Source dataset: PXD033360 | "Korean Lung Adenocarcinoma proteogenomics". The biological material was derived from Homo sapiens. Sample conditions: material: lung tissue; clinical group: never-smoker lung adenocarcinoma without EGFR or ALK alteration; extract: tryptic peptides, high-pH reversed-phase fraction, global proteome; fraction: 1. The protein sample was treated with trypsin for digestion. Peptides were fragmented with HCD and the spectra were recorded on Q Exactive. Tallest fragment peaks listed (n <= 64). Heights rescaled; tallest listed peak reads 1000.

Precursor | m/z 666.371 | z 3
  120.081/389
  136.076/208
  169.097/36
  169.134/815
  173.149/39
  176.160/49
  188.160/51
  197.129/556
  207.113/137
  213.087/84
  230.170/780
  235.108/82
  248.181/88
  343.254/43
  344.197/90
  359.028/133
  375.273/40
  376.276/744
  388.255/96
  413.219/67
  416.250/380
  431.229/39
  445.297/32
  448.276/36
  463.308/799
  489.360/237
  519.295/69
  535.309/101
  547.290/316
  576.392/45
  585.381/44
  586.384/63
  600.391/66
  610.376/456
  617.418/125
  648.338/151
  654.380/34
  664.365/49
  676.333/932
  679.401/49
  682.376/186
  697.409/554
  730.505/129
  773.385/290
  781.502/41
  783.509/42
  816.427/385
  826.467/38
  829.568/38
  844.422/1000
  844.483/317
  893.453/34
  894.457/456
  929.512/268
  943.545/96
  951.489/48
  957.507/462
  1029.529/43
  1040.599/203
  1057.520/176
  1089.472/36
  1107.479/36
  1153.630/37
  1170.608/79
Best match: (tmt)-WMEPAIPVFSFSK(tmt)
Conf.: confident
Mods: a TMT 6/10/11-plex tag on the N-terminus and a TMT 6/10/11-plex tag on K13
Calculated mass: 1996.0898 Da
Share of listed intensity explained: 78%
Cleavages seen: 12 of 12
From protein: Protein O-glucosyltransferase 1 (POGLUT1, Q8NBL1)
Position in protein: 140-152
Taxon: Homo sapiens
Precursor neutral mass: 1996.091 Da
Fragment matches: immonium F (120.081); int. PA (169.097); int. PV-CO (169.134); int. PV (197.129); int. FS-CO (207.113); intact tag (230.170); int. FS (235.108); int. PVF (344.197); y1 (376.276); a1 (388.255); b1 (416.250); int. PVFS (431.229); y2-H2O (445.297); y2 (463.308); a2 (519.295); b2 (547.290); y3 (610.376); a3 (648.338); b3 (676.333); y4-H2O (679.401); y4 (697.409); b4 (773.385); a5 (816.427); y5-H2O (826.467); b5 (844.422); y5 (844.483); a6 (929.512); y6 (943.545); b6 (957.507); y7 (1040.599); b8 (1153.630)